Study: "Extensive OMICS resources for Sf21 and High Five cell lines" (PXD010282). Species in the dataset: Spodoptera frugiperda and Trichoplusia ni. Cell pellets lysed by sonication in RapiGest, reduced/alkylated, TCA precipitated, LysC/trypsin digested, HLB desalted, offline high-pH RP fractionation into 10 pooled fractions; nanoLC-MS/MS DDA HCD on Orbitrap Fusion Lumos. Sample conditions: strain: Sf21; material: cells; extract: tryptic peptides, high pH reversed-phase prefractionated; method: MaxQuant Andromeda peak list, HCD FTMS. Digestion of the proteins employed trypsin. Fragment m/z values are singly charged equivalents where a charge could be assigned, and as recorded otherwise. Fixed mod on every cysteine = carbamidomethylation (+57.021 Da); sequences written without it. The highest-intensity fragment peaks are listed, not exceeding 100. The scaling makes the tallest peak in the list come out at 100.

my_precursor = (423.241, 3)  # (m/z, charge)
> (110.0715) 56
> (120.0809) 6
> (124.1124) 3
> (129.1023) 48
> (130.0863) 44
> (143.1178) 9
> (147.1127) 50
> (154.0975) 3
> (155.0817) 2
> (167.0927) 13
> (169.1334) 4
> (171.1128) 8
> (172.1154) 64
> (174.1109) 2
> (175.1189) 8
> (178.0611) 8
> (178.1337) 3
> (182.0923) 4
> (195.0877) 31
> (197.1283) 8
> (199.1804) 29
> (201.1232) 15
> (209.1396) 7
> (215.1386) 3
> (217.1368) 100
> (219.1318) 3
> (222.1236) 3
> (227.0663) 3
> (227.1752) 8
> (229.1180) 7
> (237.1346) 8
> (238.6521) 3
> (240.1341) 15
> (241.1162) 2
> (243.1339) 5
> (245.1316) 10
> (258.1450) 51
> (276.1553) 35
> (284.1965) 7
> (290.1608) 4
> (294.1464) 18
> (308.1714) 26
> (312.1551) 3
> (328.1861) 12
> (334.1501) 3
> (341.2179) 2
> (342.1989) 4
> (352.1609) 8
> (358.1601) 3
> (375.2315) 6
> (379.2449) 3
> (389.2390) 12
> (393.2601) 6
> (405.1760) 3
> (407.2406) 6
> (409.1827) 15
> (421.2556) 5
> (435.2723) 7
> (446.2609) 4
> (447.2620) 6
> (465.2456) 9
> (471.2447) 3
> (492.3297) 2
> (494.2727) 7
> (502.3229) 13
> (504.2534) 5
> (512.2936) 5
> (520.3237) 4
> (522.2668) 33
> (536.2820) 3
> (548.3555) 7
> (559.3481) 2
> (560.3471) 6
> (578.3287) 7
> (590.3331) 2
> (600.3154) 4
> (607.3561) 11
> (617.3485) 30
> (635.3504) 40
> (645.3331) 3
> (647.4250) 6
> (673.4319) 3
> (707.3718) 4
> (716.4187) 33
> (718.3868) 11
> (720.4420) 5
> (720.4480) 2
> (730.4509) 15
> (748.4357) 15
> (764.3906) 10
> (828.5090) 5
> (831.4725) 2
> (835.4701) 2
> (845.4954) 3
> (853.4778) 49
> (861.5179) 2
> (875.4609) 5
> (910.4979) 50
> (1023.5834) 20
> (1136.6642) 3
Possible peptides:
1. MLLGHVDLIEK | 99%
Molecular formula: C57H98N14O16S | Intensity explained: 66% | Residues whose order the peaks leave open: none
Ions assigned:
y1 +K: 147.11
y2 +E: 276.16
y3 +I: 389.24
y4 +L: 502.32
y5 +D: 617.35
y6 +V: 716.42
y7 +H: 853.48
y8 +G: 910.50
y9 +L: 1023.58
y9++: 512.29
y10 +L: 1136.66
b2 +ML: 245.13
y1-H2O: 129.10
y1-NH3: 130.09
y2-H2O: 258.15
y7-H2O: 835.47
a2: 217.14
int(LG-CO): 143.12
int(GH-CO): 167.09
int(LG): 171.11
int(GH): 195.09
int(LL-CO): 199.18
int(DL-CO): 201.12
int(HV-CO): 209.14
int(IE-CO): 215.14
int(LL): 227.18
int(DL): 229.12
int(HV): 237.13
int(IE): 243.13
int(LLG): 284.20
int(LGH): 308.17
int(VDL): 328.19
int(HVD): 352.16
int(LGHV): 407.24
int(GHVD): 409.18
int(LLGH): 421.26
int(HVDL): 465.25
int(DLIE): 471.24
H immonium: 110.07